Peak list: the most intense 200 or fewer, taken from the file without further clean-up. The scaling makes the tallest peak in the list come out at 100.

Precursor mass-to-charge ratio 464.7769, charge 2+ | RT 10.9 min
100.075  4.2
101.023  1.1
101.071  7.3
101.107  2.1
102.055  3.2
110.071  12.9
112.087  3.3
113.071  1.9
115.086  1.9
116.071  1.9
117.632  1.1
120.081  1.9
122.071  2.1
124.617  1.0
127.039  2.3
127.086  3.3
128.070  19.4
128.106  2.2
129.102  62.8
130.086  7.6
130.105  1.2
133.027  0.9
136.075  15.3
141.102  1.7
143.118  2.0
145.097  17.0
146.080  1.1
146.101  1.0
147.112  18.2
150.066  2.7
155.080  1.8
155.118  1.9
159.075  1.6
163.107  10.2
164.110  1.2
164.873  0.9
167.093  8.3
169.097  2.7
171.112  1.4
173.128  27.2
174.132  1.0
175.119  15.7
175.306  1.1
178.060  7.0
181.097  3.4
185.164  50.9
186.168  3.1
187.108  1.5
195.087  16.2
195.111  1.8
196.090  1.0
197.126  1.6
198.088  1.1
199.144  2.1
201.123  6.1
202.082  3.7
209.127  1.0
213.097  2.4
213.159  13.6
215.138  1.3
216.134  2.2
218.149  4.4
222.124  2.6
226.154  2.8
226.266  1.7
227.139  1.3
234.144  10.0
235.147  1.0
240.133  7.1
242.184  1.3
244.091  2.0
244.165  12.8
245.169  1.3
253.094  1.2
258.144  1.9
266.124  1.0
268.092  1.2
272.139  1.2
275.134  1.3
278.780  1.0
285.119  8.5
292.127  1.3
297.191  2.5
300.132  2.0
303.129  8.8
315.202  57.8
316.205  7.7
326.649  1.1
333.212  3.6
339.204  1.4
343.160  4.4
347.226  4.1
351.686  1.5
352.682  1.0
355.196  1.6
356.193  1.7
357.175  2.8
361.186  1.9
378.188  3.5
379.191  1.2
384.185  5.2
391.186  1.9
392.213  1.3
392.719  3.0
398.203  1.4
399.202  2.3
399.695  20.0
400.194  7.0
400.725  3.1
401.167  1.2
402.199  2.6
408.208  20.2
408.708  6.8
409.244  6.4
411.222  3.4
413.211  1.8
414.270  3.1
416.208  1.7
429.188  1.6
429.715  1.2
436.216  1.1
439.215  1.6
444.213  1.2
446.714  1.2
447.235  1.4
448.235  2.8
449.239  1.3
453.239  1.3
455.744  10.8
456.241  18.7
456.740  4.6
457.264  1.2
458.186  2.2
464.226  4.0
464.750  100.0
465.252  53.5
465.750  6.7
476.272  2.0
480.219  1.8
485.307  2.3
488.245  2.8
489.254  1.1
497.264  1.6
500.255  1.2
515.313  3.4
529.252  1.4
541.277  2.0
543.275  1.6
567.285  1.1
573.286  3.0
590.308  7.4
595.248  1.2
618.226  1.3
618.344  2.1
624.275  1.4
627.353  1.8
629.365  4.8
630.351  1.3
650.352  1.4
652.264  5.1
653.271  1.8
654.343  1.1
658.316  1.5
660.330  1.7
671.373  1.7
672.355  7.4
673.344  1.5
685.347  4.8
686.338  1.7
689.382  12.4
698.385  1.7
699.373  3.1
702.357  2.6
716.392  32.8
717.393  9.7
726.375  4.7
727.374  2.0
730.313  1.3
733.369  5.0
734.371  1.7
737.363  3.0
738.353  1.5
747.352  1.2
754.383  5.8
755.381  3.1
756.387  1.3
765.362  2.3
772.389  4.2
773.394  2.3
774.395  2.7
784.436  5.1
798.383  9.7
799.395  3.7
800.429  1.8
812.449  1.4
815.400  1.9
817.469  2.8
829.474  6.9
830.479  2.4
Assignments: 147.112 (y(1)), 218.149 (y(2)), 315.202 (y(3)), 414.270 (y(4)), 515.313 (y(5)), 629.365 (y(6)), 716.392 (y(7)), 829.474 (y(8)), 213.159 (b(2)), 129.102 (y(1)-H2O), 130.086 (y(1)-NH3), 201.123 (y(2)-NH3), 297.191 (y(3)-H2O), 698.385 (y(7)-H2O), 812.449 (y(8)-NH3), 185.164 (a(2)), 285.119 (internal-SNT-H2O), 303.129 (internal-SNT), 402.199 (internal-SNTV), 101.107 (immonium K), 130.105 (y(1)-H2O M+1), 186.168 (a(2) M+1), 316.205 (y(3) M+1), 717.393 (y(7) M+1), 830.479 (y(8) M+1)
Sequence: VLSNTVPAK - very high
Modifications: none | Molecular formula: C41H73N11O13 | Error: +0.3 ppm | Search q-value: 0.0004 | Species: Bos taurus | Neutral mass: 927.539 Da

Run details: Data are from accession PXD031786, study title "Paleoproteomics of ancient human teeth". Derived from Homo sapiens. Proteins briefly migrated on SDS-PAGE, excised as a single band, cysteines alkylated, trypsin digested; label-free shotgun LC-MS/MS on an Orbitrap Exploris 480. Proteolysis: trypsin. The data come from Orbitrap Exploris 480.